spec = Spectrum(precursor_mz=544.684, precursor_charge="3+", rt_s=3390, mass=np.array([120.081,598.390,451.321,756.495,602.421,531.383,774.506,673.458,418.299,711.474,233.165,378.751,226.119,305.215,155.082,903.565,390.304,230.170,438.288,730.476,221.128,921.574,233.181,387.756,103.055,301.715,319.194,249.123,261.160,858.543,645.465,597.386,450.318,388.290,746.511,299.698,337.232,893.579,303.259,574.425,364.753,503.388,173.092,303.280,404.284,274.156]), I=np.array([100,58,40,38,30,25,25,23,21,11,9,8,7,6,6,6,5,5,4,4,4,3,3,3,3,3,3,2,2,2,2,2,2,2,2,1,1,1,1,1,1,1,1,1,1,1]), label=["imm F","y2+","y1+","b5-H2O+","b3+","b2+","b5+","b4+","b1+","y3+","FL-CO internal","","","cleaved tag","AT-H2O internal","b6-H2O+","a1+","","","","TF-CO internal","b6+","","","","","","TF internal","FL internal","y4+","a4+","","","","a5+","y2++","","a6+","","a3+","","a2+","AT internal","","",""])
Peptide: (tmtpro)-IIAATFLFK(tmtpro)
Confidence in the match: 0.99
Molecular formula: C68[13C]14H132N12[15N]4O17; Explained intensity: 89%; Bond coverage: 8 of 8; Protein match: Isopentenyl-diphosphate Delta-isomerase 1 (IDI1, Q13907); Residues: 199-207; Protein's organism: Homo sapiens

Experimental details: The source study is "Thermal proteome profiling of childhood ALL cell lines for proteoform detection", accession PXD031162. Species sampled: Homo sapiens. Conditions of this sample: material: cells; health: childhood B cell precursor acute lymphoblastic leukemia; extract: soluble protein after heat treatment; fraction: 56. Peptides were generated by digestion with trypsin. MS/MS on Q Exactive HF, fragmentation by HCD.